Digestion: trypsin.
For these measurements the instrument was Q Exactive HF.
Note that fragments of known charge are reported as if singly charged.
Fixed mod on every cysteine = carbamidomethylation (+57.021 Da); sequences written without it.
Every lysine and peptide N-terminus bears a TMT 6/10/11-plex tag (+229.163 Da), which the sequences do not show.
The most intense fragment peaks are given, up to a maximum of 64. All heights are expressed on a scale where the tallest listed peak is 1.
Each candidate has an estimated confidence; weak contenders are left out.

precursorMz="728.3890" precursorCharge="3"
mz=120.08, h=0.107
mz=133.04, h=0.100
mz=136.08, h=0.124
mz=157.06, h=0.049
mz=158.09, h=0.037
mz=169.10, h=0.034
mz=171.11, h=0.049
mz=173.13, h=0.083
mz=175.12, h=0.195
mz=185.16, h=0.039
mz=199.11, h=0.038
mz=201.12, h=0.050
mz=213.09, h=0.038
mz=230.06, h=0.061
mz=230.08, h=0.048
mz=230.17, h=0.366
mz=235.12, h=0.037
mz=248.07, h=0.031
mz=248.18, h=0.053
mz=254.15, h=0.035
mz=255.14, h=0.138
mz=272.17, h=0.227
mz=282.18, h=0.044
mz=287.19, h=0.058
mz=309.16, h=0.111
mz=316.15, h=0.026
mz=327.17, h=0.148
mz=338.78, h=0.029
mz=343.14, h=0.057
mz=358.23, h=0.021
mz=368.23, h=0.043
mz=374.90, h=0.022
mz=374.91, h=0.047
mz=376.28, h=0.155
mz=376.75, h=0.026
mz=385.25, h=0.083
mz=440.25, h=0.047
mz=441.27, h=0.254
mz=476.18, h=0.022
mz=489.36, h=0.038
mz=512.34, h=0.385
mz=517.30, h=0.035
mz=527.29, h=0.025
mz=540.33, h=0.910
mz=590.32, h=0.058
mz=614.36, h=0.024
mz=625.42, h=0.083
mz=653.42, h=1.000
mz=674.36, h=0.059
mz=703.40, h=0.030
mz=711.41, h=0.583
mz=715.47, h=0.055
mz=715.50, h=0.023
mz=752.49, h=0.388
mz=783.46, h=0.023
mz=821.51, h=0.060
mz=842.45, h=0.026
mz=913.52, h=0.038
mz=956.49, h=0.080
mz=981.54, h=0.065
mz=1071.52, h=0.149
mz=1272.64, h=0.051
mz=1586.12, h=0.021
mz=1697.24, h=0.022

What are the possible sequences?
GPGVLVCSIDNMPTQLPR (prob. 0.99)

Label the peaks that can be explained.
133.04 is C(cam) immonium; 158.09 is y1-NH3; 171.11 is internal PT-CO; 173.13 is internal SI-CO; 175.12 is y1; 199.11 is internal PT; 201.12 is internal SI; 230.06 is internal CS-H2O; 230.08 is internal DN; 230.17 is cleaved tag; 248.07 is internal CS; 254.15 is internal PGV; 255.14 is y2-NH3; 272.17 is y2; 287.19 is b1; 309.16 is internal PTQ-H2O; 316.15 is internal SID; 327.17 is internal PTQ; 343.14 is internal NMP; 368.23 is y3-NH3; 385.25 is y3; 440.25 is internal PTQL; 441.27 is b3; 476.18 is internal CSID; 512.34 is a4; 540.33 is b4; 614.36 is y5; 625.42 is a5; 653.42 is b5; 711.41 is y6; 752.49 is b6; 842.45 is y7; 956.49 is y8; 981.54 is b8-H2O; 1071.52 is y9